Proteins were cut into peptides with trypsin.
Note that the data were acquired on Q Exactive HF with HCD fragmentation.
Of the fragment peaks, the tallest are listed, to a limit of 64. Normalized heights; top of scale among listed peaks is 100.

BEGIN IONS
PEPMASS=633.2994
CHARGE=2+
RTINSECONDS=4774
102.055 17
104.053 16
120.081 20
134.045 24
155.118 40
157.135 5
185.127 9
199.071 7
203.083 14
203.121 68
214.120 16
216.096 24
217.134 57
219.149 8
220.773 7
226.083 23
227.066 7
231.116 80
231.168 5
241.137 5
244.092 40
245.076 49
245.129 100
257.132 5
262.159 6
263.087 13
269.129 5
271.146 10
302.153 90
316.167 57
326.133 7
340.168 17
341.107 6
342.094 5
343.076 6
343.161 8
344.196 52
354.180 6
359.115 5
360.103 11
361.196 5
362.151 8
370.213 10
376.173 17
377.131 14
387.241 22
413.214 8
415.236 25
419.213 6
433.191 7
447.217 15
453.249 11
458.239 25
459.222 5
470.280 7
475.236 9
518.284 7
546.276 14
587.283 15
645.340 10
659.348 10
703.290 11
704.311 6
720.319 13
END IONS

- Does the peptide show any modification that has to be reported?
  No, none.

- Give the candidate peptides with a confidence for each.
  #1 VMALMPFVNED (99%)

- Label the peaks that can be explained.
  302.153 = b3 | 231.116 = b2 | 203.121 = a2 | 316.167 = internal MAL | 344.196 = internal PFV | 245.076 = y2-H2O | 458.239 = internal PFVN | 415.236 = b4 | 134.045 = y1 | 387.241 = a4 | 120.081 = imm(F) | 102.055 = imm(E) | 104.053 = imm(M) | 587.283 = internal PFVNE | 546.276 = b5 | 377.131 = y3 | 263.087 = y2 | 720.319 = y6 | 703.290 = y6-NH3 | 360.103 = y3-NH3 | 475.236 = internal MPFV | 343.161 = internal VNE | 518.284 = a5 | 359.115 = y3-H2O

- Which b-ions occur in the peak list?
  b2, b3, b4 and b5.

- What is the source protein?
  Small ribosomal subunit protein bS18 (rpsR, Q04JL0, Streptococcus pneumoniae), residues 69 to 79.

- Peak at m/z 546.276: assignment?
  The signal at m/z 546.276 corresponds to b5, namely the first 5 residues (VMALM), charge 1+.